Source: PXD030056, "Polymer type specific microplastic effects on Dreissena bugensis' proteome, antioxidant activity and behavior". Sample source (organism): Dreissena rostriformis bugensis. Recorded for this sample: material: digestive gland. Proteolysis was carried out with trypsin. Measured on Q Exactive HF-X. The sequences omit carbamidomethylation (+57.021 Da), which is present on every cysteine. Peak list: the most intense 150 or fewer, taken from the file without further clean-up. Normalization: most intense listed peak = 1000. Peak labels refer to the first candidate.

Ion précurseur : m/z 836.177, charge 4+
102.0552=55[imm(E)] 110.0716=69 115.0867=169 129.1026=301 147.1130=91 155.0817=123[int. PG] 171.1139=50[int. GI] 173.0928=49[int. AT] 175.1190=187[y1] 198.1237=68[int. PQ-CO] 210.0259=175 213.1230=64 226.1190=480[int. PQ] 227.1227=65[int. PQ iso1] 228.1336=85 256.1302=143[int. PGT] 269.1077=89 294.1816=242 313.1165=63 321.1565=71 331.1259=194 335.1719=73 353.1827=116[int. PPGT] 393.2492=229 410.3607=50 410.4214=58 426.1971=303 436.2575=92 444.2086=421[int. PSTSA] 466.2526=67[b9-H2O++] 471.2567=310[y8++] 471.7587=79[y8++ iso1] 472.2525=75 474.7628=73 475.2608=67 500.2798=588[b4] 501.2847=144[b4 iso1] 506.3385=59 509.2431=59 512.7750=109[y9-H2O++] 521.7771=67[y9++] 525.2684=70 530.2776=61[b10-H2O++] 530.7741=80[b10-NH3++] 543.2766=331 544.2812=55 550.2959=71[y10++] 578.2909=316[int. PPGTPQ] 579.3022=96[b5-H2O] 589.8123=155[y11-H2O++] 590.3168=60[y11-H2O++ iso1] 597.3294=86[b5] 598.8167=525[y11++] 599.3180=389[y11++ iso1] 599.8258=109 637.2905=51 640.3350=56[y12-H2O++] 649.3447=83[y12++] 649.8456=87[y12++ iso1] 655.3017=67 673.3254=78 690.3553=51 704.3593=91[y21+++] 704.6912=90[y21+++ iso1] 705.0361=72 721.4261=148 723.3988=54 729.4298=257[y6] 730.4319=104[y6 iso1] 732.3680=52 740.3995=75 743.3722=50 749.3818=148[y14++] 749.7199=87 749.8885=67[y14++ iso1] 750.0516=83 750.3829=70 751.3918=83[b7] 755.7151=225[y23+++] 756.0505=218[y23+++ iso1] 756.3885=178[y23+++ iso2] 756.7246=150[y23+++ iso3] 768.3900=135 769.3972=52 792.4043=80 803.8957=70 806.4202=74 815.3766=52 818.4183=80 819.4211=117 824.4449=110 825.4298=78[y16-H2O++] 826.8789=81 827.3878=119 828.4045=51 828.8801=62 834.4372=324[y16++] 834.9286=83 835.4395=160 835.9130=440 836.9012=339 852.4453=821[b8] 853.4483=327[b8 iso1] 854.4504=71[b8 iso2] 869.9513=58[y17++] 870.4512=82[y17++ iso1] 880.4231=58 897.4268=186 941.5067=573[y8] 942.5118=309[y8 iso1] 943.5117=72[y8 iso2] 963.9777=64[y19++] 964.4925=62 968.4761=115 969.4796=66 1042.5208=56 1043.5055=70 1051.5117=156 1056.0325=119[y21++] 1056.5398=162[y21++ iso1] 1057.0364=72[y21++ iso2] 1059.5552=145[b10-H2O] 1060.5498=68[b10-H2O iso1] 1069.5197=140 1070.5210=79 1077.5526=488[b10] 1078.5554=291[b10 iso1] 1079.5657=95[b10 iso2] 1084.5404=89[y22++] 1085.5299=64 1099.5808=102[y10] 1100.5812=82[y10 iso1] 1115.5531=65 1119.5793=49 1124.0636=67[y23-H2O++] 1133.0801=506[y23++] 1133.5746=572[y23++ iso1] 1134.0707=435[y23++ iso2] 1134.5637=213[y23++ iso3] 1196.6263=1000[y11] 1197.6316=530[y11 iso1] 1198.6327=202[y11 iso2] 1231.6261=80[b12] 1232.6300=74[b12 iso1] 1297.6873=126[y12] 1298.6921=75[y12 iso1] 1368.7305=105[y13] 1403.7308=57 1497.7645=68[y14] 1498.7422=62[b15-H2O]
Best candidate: KIEEPPGTPQPGPSTSAGIEATPGTPDTKPVER [99%]
Mods: none | Cleavages seen: 19 of 32 | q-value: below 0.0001 | From protein: Lethal giant larvae homologue 2 domain-containing protein (DPMN_035225, A0A9D4RMQ0) | Location: 677-709 | Precursor neutral mass: 3340.679 Da | Order not shown by the fragments: K1-E4, P6-G7, P9-Q10, P13-S14, T15-S16, G18-I19, P26-D27, T28-E32